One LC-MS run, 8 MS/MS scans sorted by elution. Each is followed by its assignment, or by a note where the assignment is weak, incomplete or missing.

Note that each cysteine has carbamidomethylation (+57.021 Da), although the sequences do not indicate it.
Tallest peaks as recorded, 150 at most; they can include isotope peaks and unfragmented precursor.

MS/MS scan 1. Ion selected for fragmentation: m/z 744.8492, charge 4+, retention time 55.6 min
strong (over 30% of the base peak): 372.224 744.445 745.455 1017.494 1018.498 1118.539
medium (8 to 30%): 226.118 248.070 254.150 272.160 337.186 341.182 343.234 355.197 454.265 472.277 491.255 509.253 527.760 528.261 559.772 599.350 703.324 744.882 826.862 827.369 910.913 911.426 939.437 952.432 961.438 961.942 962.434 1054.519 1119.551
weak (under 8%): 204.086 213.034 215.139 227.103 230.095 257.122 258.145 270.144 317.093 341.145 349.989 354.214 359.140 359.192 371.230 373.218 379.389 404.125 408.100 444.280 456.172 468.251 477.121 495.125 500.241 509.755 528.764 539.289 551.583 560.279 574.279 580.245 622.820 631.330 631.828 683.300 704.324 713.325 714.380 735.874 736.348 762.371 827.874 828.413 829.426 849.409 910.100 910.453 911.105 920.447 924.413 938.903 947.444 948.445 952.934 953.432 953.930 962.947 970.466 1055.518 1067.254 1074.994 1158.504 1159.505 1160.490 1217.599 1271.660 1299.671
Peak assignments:
372.224	y3
599.350	y6
714.380	y7
828.413	y8
1054.519	y10
527.760	y10^2+
910.100	y25^3+
248.070	b2
408.100	b3
495.125	b4
826.862	b14^2+
551.583	b14^3+
910.913	b16^2+
961.438	b17^2+
258.145	y2-NH3
354.214	y3-H2O
355.197	y3-NH3
454.265	y4-NH3
477.121	b4-H2O
952.432	b17-H2O^2+
270.144	int PAT
341.145	int PEN
359.140	int PCT
456.172	int PEND
528.261	y10^2+ iso1
528.764	y10^2+ iso2
827.369	b14^2+ iso1
827.874	b14^2+ iso2
952.934	b17-H2O^2+ iso1
953.432	b17-H2O^2+ iso2
953.930	b17-H2O^2+ iso3
961.942	b17^2+ iso1
1055.518	y10 iso1
Interpretation: SCCSKPCTGFTRPIPATPENDGAVPQK picked at isotope +1
ID confidence: high
Share of listed intensity explained: 31%
Neutral mass: 2975.368 Da (M+1 peak)

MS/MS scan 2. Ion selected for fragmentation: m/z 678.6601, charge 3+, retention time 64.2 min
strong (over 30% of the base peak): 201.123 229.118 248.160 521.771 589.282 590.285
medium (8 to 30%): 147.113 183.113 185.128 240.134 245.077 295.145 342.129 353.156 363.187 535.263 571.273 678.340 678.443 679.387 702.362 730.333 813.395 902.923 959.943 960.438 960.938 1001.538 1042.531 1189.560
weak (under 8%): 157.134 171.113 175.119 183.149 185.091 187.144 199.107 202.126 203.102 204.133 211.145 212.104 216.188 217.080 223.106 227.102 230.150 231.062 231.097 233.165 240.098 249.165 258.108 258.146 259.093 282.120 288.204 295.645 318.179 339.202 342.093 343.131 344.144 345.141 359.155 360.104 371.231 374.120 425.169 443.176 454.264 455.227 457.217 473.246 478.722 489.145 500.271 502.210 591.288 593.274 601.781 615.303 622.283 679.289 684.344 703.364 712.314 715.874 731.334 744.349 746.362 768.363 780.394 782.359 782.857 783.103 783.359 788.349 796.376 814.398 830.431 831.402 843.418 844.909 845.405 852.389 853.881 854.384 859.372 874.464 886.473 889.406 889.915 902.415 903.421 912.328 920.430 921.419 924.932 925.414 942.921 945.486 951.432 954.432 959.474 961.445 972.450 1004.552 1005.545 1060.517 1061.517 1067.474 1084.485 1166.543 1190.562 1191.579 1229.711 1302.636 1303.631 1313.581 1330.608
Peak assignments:
147.113	y1
248.160	y2
363.187	y3
589.282	y5
295.145	y5^2+
702.362	y6
830.431	y7
959.474	y8
1060.517	y9
1189.560	y10
1302.636	y11
715.874	y12^2+
780.394	y13^2+
844.909	y14^2+
959.943	y16^2+
229.118	b2
344.144	b3
730.333	b6
843.418	b7
972.450	b8
601.781	b10^2+
1330.608	b11
230.150	y2-H2O
571.273	y5-H2O
813.395	y7-NH3
951.432	y16-NH3^2+
712.314	b6-H2O
954.432	b8-H2O
1313.581	b11-NH3
201.123	a2
183.149	int LP-CO
199.107	int PE-CO
203.102	int ET-CO
211.145	int LP
217.080	int DT
227.102	int PE
231.062	int DD
231.097	int ET
240.098	int EQ-H2O
240.134	int EK-H2O
245.077	int DE
258.108	int EQ
258.146	int EK
259.093	int EE
339.202	int QLP
342.093	int DDE-H2O
342.129	int PED
359.155	int TEQ
360.104	int DDE
371.231	int EKI
374.120	int DEE
443.176	int PEDT
489.145	int DDEE
500.271	int EEKI
202.126	a2 iso1
249.165	y2 iso1
295.645	y5^2+ iso1
343.131	int PED iso1
590.285	y5 iso1
591.288	y5 iso2
703.364	y6 iso1
731.334	b6 iso1
814.398	y7-NH3 iso1
845.405	y14^2+ iso1
960.438	y16^2+ iso1
960.938	y16^2+ iso2
961.445	y16^2+ iso3
1061.517	y9 iso1
1190.562	y10 iso1
1303.631	y11 iso1
Interpretation: IDDEEKIETEQLPEDTK picked at isotope +2
ID confidence: very high
Share of listed intensity explained: 60%
Neutral mass: 2032.958 Da (M+2 peak)

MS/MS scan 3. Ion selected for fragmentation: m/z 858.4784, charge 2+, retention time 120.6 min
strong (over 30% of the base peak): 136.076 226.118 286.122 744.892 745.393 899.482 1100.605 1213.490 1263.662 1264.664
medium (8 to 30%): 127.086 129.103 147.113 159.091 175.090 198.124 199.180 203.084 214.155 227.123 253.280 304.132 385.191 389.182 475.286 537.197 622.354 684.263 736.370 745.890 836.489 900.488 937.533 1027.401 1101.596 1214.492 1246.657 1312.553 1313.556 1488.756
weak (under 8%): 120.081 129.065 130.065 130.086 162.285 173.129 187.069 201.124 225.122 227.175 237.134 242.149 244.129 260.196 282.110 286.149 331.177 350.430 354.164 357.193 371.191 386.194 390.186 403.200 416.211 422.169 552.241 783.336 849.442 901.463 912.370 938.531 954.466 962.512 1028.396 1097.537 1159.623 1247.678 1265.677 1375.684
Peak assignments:
147.113	y1
260.196	y2
475.286	y4
622.354	y5
836.489	y7
937.533	y8
1100.605	y9
1263.662	y10
744.892	y12^2+
227.175	b2
129.103	y1-H2O
130.086	y1-NH3
736.370	y12-NH3^2+
199.180	a2
389.182	int PQY
552.241	int PQYY
120.081	immonium F
136.076	immonium Y
390.186	int PQY iso1
745.393	y12^2+ iso1
745.890	y12^2+ iso2
938.531	y8 iso1
1264.664	y10 iso1
1265.677	y10 iso2
Interpretation: LLPQYYTTLFTNIK picked at isotope +1
ID confidence: very high
Share of listed intensity explained: 41%
Neutral mass: 1714.942 Da (M+1 peak)

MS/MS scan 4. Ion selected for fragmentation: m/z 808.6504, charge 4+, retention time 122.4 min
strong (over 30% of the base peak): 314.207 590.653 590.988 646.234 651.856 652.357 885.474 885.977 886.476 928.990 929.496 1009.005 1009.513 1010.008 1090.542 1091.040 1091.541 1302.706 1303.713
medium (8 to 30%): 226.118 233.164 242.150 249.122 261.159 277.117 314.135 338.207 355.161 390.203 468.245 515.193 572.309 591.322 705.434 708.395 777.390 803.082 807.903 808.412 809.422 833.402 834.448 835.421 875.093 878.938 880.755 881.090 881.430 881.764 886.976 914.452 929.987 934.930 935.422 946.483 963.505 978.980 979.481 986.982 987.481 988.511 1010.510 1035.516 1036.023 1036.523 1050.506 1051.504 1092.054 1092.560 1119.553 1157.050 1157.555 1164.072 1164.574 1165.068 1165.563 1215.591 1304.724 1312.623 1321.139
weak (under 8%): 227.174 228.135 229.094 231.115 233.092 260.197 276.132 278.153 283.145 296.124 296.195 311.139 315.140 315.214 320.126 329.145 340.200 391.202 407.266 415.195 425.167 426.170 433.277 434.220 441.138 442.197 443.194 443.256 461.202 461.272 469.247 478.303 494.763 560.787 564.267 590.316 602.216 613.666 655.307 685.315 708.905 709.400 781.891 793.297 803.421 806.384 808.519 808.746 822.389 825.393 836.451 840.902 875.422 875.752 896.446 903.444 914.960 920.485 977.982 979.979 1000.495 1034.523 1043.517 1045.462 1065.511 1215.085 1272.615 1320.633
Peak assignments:
260.197	y2
407.266	y3
478.303	y4
705.434	y7
963.505	y9
1302.706	y12
651.856	y12^2+
708.395	y13^2+
885.474	y16^2+
590.653	y16^3+
928.990	y17^2+
1009.005	y18^2+
1090.542	y19^2+
1164.072	y20^2+
1320.633	y23^2+
880.755	y23^3+
314.207	b3
461.272	b4
590.316	b5
903.444	b8
1050.506	b9
946.483	y9-NH3
920.485	y17-NH3^2+
1000.495	y18-NH3^2+
296.195	b3-H2O
572.309	b5-H2O
433.277	a4
226.118	int PQ
227.174	int IL
228.135	int GAV
233.164	int LF-CO
242.150	int AVA
249.122	int TF
261.159	int LF
277.117	int FE
283.145	int FY-CO
296.124	int PDT-H2O
311.139	int FY
314.135	int PDT
340.200	int PNK
355.161	int PQE
390.203	int LFE
461.202	int PDTF
468.245	int PQEL
655.307	int PNKEEG
315.140	int PDT iso1
315.214	b3 iso1
469.247	int PQEL iso1
590.988	y16^3+ iso1
591.322	y16^3+ iso2
652.357	y12^2+ iso1
881.090	y23^3+ iso1
881.430	y23^3+ iso2
881.764	y23^3+ iso3
885.977	y16^2+ iso1
886.476	y16^2+ iso2
886.976	y16^2+ iso3
929.496	y17^2+ iso1
1009.513	y18^2+ iso1
1010.008	y18^2+ iso2
1010.510	y18^2+ iso3
1051.504	b9 iso1
1091.040	y19^2+ iso1
1091.541	y19^2+ iso2
1164.574	y20^2+ iso1
1165.068	y20^2+ iso2
1165.563	y20^2+ iso3
1303.713	y12 iso1
1304.724	y12 iso2
1321.139	y23^2+ iso1
Interpretation: SILFEPDTFYCSPQELPNKEEGAVAFLK picked at isotope +2
ID confidence: very high
Share of listed intensity explained: 65%
Neutral mass: 3230.572 Da (M+2 peak)

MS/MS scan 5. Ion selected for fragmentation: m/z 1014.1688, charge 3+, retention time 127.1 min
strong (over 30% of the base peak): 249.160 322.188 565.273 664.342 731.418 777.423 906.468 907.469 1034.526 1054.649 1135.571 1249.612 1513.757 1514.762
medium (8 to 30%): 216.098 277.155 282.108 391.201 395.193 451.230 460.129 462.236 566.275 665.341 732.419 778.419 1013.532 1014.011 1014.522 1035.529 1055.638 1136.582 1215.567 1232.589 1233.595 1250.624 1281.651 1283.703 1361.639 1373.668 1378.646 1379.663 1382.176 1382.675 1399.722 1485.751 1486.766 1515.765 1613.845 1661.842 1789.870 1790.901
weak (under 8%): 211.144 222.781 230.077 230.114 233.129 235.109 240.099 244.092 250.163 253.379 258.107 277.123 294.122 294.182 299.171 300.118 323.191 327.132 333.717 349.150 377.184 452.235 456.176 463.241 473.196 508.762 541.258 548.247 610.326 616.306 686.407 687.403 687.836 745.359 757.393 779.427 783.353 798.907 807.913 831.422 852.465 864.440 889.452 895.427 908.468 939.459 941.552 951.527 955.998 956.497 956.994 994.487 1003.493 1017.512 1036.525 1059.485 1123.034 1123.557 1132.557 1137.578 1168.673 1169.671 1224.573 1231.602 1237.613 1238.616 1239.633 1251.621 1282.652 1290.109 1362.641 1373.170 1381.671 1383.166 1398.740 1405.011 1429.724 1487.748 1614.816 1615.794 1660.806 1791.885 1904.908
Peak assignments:
322.188	y2
451.230	y3
565.273	y4
664.342	y5
777.423	y6
906.468	y7
1034.526	y8
1135.571	y9
1249.612	y10
1378.646	y11
1232.589	y20^2+
1381.671	y23^2+
277.155	b2
391.201	b3
462.236	b4
731.418	b6
941.552	b8
1054.649	b9
1168.673	b10
1283.703	b11
1398.740	b12
1513.757	b13
757.393	b13^2+
1789.870	b15
1237.613	b21^2+
548.247	y4-NH3
889.452	y7-NH3
1017.512	y8-NH3
508.762	y8-H2O^2+
1231.602	y10-H2O
616.306	y10-H2O^2+
1361.639	y11-NH3
1373.170	y23-NH3^2+
994.487	b17-NH3^2+
1123.034	b19-NH3^2+
249.160	a2
211.144	int PL
216.098	int NT
230.077	int ND
230.114	int TQ
240.099	int QE-H2O
244.092	int EN
258.107	int QE
299.171	int LNA
460.129	int NDDD
473.196	int ENTQ
250.163	a2 iso1
323.191	y2 iso1
452.235	y3 iso1
463.241	b4 iso1
566.275	y4 iso1
665.341	y5 iso1
732.419	b6 iso1
907.469	y7 iso1
908.468	y7 iso2
1035.529	y8 iso1
1036.525	y8 iso2
1136.582	y9 iso1
1137.578	y9 iso2
1169.671	b10 iso1
1250.624	y10 iso1
1251.621	y10 iso2
1362.641	y11-NH3 iso1
1373.668	y23-NH3^2+ iso1
1382.176	y23^2+ iso1
1382.675	y23^2+ iso2
1383.166	y23^2+ iso3
1514.762	b13 iso1
1515.765	b13 iso2
Interpretation: YLNAIRPLINDDDFENTQELVNEFR picked at isotope +2
ID confidence: very high
Share of listed intensity explained: 70%
Neutral mass: 3039.485 Da (M+2 peak)

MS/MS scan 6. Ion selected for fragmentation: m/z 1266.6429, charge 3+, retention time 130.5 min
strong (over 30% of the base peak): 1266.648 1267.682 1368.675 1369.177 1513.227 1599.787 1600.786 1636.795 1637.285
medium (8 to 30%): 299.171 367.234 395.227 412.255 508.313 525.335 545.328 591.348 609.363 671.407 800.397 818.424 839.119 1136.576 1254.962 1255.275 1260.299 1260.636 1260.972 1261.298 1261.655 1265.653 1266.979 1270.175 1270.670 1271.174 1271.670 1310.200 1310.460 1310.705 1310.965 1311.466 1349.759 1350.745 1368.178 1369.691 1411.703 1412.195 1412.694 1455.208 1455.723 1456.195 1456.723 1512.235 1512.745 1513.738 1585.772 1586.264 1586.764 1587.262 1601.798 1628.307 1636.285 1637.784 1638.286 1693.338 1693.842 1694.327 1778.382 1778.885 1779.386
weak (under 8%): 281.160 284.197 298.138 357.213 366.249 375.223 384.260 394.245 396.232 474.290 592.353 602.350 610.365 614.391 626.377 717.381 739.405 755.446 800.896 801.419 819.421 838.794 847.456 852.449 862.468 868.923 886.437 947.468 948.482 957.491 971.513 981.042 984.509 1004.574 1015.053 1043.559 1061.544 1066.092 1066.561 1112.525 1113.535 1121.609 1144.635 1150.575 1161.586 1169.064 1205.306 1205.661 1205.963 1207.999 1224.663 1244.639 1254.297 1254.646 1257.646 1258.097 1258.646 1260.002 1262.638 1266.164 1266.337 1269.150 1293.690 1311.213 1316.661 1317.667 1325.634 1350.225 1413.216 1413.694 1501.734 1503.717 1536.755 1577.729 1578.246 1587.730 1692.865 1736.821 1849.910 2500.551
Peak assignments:
375.223	y3
474.290	y4
545.328	y5
717.381	y7
818.424	y8
947.468	y9
1316.661	y13
1599.787	y16
800.397	y16^2+
1736.821	y17
868.923	y17^2+
1849.910	y18
1112.525	y21^2+
1169.064	y22^2+
1368.178	y26^2+
1411.703	y27^2+
1455.208	y28^2+
1512.235	y29^2+
1585.772	y30^2+
1636.285	y31^2+
299.171	b3
412.255	b4
525.335	b5
626.377	b6
1061.544	b10
1269.150	b24^2+
357.213	y3-H2O
1503.717	y29-NH3^2+
281.160	b3-H2O
394.245	b4-H2O
395.227	b4-NH3
508.313	b5-NH3
609.363	b6-NH3
755.446	b7-H2O
957.491	b9-NH3
1043.559	b10-H2O
384.260	a4
1260.299	precursor-NH3^3+
284.197	int IGL
396.232	b4-NH3 iso1
610.365	b6-NH3 iso1
800.896	y16^2+ iso1
819.421	y8 iso1
1260.636	precursor-NH3^3+ iso1
1260.972	precursor-NH3^3+ iso2
1261.298	precursor-NH3^3+ iso3
1317.667	y13 iso1
1368.675	y26^2+ iso1
1369.177	y26^2+ iso2
1369.691	y26^2+ iso3
1412.195	y27^2+ iso1
1412.694	y27^2+ iso2
1512.745	y29^2+ iso1
1586.264	y30^2+ iso1
1586.764	y30^2+ iso2
1587.262	y30^2+ iso3
1600.786	y16 iso1
1601.798	y16 iso2
1636.795	y31^2+ iso1
1637.285	y31^2+ iso2
1637.784	y31^2+ iso3
Interpretation: QIGLLTFNSSPTSLIMQDLHPGEGQAIETGDAVEVK picked at isotope +2
ID confidence: very high
Share of listed intensity explained: 49%
Neutral mass: 3796.907 Da (M+2 peak)

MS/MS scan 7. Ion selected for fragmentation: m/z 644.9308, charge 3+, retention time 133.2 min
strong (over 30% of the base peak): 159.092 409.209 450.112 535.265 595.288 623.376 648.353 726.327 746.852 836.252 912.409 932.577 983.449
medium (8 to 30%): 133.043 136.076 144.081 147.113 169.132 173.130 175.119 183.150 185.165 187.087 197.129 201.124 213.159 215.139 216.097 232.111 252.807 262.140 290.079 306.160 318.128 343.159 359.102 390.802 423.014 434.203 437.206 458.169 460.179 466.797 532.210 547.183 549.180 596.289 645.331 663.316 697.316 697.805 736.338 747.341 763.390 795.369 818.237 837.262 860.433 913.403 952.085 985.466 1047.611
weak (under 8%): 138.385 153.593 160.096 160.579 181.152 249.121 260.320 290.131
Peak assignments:
147.113	y1
262.140	y2
409.209	y3
595.288	y4
726.327	y5
912.409	y6
983.449	y7
290.079	b2
450.112	b3
549.180	b4
836.252	b7
818.237	b7-H2O
133.043	a1
290.131	int WM-CO
318.128	int WM
159.092	immonium W
160.096	immonium W iso1
596.289	y4 iso1
837.262	b7 iso1
Interpretation: CECVGDDIAWMWFDK picked at isotope +1
ID confidence: very high
Share of listed intensity explained: 45%
Neutral mass: 1931.771 Da (M+1 peak)

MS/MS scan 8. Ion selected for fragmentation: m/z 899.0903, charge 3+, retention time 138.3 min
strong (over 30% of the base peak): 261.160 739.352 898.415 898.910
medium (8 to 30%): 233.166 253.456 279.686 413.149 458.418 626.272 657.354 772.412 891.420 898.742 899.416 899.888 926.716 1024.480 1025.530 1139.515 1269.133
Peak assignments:
626.272	y4
739.352	y5
1024.480	y8
1139.515	y9
Interpretation: DTSLTIEHGVEELMDGDIICYQR picked at isotope +1
ID confidence: low
Neutral mass: 2694.249 Da (M+1 peak)

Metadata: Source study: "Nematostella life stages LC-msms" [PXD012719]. Organism(s): Nematostella vectensis. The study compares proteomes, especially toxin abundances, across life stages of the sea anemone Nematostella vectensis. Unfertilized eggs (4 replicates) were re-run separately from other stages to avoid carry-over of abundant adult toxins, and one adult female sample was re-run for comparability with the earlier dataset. Enzymatic digestion was performed using trypsin. Instrument: Q Exactive; fragmentation: HCD.